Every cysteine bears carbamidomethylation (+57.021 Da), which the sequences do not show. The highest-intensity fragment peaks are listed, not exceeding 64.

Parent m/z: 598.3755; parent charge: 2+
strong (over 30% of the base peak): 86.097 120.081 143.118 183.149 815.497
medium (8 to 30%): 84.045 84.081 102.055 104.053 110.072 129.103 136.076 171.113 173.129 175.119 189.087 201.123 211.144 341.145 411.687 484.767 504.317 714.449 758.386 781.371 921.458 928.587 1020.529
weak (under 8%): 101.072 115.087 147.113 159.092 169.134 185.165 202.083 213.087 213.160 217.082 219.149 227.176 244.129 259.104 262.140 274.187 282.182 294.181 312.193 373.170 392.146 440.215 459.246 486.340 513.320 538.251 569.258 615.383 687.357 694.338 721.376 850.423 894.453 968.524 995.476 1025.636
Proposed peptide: GIPLTVEVLVR [very strong]
PTMs: none
Formula: C55H98N14O15
Monoisotopic mass: 1194.7336 Da
Precursor error: +2.4 ppm
Share of listed intensity explained: 41%
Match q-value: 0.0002
Neutral mass: 1194.736 Da
What each peak is:
- y1, 175.119
- y2, 274.187
- y4, 486.340
- y5, 615.383
- y6, 714.449
- y7, 815.497
- y8, 928.587
- y9, 1025.636
- y9²⁺, 513.320
- b2, 171.113
- y9-H2O²⁺, 504.317
- a2, 143.118
- internal PLT-H2O, 294.181
- internal PLT, 312.193
- immonium E-H2O, 84.045
- immonium L/I, 86.097
- immonium E, 102.055
Looks chimeric with: VAVNSGMLVAEYFHVR, 3+, precursor 597.98. Ions: y5 721.376, y6 850.423, y7 921.458, y8 1020.529

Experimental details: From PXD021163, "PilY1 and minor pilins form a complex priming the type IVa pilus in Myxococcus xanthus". Material from Myxococcus xanthus DK 1622 was analysed. Enzymatic digestion was performed using trypsin. Spectra were acquired on Q Exactive.